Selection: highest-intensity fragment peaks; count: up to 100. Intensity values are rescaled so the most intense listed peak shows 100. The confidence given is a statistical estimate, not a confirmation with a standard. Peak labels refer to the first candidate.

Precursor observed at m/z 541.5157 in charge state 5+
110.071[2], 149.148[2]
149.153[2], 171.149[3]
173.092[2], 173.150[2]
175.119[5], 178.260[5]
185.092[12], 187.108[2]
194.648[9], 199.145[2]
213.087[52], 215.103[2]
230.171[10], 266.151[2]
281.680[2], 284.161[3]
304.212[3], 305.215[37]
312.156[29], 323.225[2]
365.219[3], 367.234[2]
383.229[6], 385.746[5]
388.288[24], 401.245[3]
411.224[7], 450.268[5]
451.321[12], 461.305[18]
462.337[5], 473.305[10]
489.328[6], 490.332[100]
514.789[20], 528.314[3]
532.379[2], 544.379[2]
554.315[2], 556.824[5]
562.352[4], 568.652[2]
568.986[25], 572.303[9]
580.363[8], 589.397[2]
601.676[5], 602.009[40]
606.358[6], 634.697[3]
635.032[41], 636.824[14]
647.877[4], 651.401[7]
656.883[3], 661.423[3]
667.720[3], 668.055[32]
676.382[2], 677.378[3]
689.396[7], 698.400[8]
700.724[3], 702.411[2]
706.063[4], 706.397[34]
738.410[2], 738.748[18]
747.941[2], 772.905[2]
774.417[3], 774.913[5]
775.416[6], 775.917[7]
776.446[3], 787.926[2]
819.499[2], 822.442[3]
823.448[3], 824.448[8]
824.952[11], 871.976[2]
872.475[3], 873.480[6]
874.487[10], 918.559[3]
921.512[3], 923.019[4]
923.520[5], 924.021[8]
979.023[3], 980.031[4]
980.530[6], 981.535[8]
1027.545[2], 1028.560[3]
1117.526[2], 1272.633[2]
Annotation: 175.119 y1, 304.212 y2++, 385.746 y3++, 450.268 y4++, 514.789 y5++, 572.303 y6++, 1272.633 y7, 636.824 y7++, 568.986 y8+++, 602.009 y9+++, 635.032 y10+++, 668.055 y11+++, 706.397 y12+++, 738.748 y13+++, 490.332 b2, 702.411 b4, 401.245 b5++, 473.305 b2-NH3, 462.337 a2, 171.149 internal-VV-CO, 185.092 internal-PD-CO, 187.108 internal-DV-CO, 199.145 internal-VV, 213.087 internal-PD, 215.103 internal-DV, 312.156 internal-PDV, 411.224 internal-PDVV, 532.379 internal-VK[TMTpro], 562.352 internal-K[TMTpro]E, 661.423 internal-VK[TMTpro]E, 677.378 internal-K[TMTpro]ED, 776.446 internal-VK[TMTpro]ED, 305.215 whole tag
Leading candidate: GK[TMTpro]PDVVVK[TMTpro]EDEEYK[TMTpro]R, very high
Error: -0.1 ppm
Bond coverage: 13 of 14
Protein: Acetyl-CoA acetyltransferase, mitochondrial (Acat1, Q8QZT1)
Position in protein: 241-255
Observed mass: 2702.542 Da

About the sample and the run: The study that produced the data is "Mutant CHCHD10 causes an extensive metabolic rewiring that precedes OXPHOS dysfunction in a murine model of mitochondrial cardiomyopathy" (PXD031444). The material is from Mus musculus. Heart tissue was minced, homogenized and lysed in 9 M urea, 50 mM Tris pH 8 with phosphatase and protease inhibitors. LC-MS/MS was run on an Orbitrap Fusion Lumos. Sample conditions: material: heart. The proteins underwent trypsin digestion. These are HCD spectra acquired on Orbitrap Fusion Lumos.